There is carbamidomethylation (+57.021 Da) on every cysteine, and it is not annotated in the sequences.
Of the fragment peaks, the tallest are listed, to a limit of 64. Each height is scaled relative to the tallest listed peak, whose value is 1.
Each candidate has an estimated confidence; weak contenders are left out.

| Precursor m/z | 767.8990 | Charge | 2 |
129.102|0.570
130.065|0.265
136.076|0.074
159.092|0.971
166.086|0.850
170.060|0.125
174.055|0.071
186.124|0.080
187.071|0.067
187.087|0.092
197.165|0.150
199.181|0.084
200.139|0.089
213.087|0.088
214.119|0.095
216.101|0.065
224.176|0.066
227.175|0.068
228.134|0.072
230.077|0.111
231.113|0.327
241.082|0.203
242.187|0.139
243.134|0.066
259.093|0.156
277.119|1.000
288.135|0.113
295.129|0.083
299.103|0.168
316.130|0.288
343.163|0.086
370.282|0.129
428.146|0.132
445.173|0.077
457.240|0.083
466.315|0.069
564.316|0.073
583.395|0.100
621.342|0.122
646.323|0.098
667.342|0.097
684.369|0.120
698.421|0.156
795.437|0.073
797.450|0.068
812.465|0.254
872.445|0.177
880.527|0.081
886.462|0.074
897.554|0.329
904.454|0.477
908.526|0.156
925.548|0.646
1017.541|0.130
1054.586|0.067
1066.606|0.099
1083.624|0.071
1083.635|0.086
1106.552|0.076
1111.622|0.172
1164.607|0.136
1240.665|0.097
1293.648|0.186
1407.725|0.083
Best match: KLKNVDNIWEEF, 0.99
PTMs: none | Calculated monoisotopic mass: 1533.7827 Da | Precursor error: +0.5 ppm | Matched intensity: 59% | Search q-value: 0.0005 | Protein: Nop domain-containing protein (nol-58, O45012) | Residues: 21-32 | Organism: Caenorhabditis elegans | Observed mass: 1533.783 Da
Annotated peaks: immonium W at 159.092 | y1 at 166.086 | internal-NV-CO at 186.124 | internal-NI-CO at 200.139 | internal-NV at 214.119 | b2-H2O at 224.176 | internal-NI at 228.134 | internal-DN at 230.077 | internal-EE-H2O at 241.082 | b2 at 242.187 | internal-EE at 259.093 | y2-H2O at 277.119 | internal-WE-CO at 288.135 | y2 at 295.129 | internal-WE at 316.130 | internal-DNI at 343.163 | b3 at 370.282 | internal-WEE at 445.173 | internal-KNVD at 457.240 | b4-H2O at 466.315 | b5 at 583.395 | b6 at 698.421 | b7-NH3 at 795.437 | b7 at 812.465 | a8 at 897.554 | b8-NH3 at 908.526 | b8 at 925.548 | a9 at 1083.635 | b9 at 1111.622 | b10 at 1240.665

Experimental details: The sample under study is from Caenorhabditis elegans. The sample: strain: syp-4::ha(ie29); gfp::cosa-1(meIs8); genotype: HA-tagged SYP-4, GFP-tagged COSA-1; material: meiotic nuclei from germline; time: young adult (48 hours after L1); medium: peptone-enriched nematode growth medium with E. coli OP50; treatment: bait: anti-HA antibody (SYP-4::HA); extract: anti-HA immunoprecipitation, in-gel digestion. Protein cleavage by chymotrypsin.